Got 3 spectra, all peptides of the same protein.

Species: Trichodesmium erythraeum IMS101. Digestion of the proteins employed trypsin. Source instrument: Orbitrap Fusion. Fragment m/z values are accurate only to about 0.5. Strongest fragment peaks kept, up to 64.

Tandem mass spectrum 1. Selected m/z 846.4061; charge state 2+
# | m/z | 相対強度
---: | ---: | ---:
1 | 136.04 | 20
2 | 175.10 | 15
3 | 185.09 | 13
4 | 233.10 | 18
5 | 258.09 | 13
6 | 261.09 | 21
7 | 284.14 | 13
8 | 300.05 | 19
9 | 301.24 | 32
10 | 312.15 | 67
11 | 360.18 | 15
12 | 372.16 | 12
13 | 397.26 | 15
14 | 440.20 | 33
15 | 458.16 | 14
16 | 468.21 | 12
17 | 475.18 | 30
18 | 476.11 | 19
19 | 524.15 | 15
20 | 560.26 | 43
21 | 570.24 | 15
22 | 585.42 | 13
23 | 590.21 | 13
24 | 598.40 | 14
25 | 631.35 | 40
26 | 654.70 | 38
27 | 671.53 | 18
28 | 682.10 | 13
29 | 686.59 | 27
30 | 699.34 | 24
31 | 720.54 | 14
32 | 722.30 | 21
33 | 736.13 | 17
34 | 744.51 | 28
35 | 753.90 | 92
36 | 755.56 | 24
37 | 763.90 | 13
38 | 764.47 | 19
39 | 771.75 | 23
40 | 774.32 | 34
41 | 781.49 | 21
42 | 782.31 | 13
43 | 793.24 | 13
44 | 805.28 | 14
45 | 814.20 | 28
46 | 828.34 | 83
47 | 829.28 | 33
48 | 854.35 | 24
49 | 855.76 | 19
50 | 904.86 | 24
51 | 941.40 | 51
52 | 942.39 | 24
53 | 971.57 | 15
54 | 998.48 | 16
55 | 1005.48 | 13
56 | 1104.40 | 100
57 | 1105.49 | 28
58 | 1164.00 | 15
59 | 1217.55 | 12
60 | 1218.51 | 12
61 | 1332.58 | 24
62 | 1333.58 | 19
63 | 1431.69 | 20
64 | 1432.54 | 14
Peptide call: YPVDIYLEGSDQHR
P(correct): 99%
Next best: none
Marked peaks:
* 175.10 = y1 +R
* 312.15 = y2 +H
* 440.20 = y3 +Q
* 699.34 = y6 +GSD
* 828.34 = y7 +E
* 941.40 = y8 +L
* 1104.40 = y9 +Y
* 1217.55 = y10 +I
* 1332.58 = y11 +D
* 1431.69 = y12 +V
* 261.09 = b2 +YP
* 360.18 = b3 +V
* 475.18 = b4 +D
* 570.24 = b5-H2O
* 233.10 = a2
* 560.26 = a5
* 829.28 = y7 isotope
* 942.39 = y8 isotope
* 1105.49 = y9 isotope
* 1333.58 = y11 isotope
* 1432.54 = y12 isotope

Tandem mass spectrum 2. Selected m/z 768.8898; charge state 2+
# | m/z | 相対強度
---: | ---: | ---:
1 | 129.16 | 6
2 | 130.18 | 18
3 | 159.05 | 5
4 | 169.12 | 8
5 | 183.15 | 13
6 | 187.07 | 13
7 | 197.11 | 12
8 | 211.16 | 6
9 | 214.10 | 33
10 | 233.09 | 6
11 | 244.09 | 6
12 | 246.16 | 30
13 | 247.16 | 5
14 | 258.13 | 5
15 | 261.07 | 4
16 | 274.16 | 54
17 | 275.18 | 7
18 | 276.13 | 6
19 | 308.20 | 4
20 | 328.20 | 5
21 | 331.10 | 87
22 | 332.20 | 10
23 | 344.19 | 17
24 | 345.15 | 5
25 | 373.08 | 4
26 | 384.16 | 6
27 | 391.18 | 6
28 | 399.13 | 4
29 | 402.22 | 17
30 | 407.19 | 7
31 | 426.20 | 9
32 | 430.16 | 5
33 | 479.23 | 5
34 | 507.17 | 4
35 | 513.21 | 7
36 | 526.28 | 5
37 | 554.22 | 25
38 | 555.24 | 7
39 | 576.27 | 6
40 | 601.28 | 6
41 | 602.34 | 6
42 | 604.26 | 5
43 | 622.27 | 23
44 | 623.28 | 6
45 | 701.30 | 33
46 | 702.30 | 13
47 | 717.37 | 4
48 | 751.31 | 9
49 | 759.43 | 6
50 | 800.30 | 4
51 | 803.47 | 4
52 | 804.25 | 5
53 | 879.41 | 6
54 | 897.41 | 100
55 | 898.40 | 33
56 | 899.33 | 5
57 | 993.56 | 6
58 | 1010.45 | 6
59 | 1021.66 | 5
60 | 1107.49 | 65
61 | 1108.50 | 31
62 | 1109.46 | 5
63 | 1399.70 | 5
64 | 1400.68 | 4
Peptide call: SWGVPIPVFYDEK
P(correct): 99%
Next best: none
Marked peaks:
* 276.13 = y2 +EK
* 391.18 = y3 +D
* 554.22 = y4 +Y
* 701.30 = y5 +F
* 800.30 = y6 +V
* 897.41 = y7 +P
* 1010.45 = y8 +I
* 1107.49 = y9 +P
* 274.16 = b2 +SW
* 331.10 = b3 +G
* 430.16 = b4 +V
* 129.16 = y1-H2O
* 258.13 = y2-H2O
* 373.08 = y3-H2O
* 879.41 = y7-H2O
* 993.56 = y8-NH3
* 622.27 = b6-H2O
* 246.16 = a2
* 402.22 = a4
* 130.18 = y1-NH3 or y2-NH3^2+
* 159.05 = immonium W
* 555.24 = y4 isotope
* 623.28 = b6-H2O isotope
* 702.30 = y5 isotope
* 898.40 = y7 isotope
* 1108.50 = y9 isotope

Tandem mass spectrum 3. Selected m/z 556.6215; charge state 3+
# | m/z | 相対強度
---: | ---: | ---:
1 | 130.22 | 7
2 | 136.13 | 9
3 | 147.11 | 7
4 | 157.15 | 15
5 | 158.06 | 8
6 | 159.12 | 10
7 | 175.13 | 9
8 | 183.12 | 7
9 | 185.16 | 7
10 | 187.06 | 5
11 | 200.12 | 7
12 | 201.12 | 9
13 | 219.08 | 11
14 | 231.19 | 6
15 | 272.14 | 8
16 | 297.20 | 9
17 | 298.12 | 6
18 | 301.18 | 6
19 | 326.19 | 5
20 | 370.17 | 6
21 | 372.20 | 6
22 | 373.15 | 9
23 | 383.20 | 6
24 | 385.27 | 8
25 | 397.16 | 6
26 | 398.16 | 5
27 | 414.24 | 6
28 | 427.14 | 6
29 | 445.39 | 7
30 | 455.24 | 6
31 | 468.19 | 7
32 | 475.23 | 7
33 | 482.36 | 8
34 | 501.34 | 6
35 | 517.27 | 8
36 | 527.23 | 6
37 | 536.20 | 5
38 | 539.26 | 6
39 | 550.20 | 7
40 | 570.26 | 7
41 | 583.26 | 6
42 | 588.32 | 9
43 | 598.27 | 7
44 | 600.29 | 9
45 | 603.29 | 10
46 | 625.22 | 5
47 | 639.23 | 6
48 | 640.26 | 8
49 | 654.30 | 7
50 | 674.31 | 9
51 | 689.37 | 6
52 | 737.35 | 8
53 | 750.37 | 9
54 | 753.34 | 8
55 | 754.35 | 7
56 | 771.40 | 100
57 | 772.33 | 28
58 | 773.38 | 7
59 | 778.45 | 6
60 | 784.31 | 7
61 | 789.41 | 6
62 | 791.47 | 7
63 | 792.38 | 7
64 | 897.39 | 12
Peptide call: AIAEVNWIPAQGENR
P(correct): 99%
Next best: none
Marked peaks:
* 175.13 = y1 +R
* 475.23 = y4 +GEN
* 603.29 = y5 +Q
* 674.31 = y6 +A
* 771.40 = y7 +P
* 185.16 = b2 +AI
* 385.27 = b4 +AE
* 598.27 = b6 +VN
* 784.31 = b7 +W
* 897.39 = b8 +I
* 272.14 = y2-NH3
* 588.32 = b11-H2O^2+
* 157.15 = a2 or y1-H2O
* 159.12 = immonium W
* 772.33 = y7 isotope

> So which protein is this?
Isoleucine--tRNA ligase (ileS, Q10YK7).

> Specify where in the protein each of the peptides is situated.
AIAEVNWIPAQGENR (445-459), SWGVPIPVFYDEK (477-489), YPVDIYLEGSDQHR (564-577).

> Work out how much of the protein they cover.
Sequence coverage: 42/1152 residues, 4%.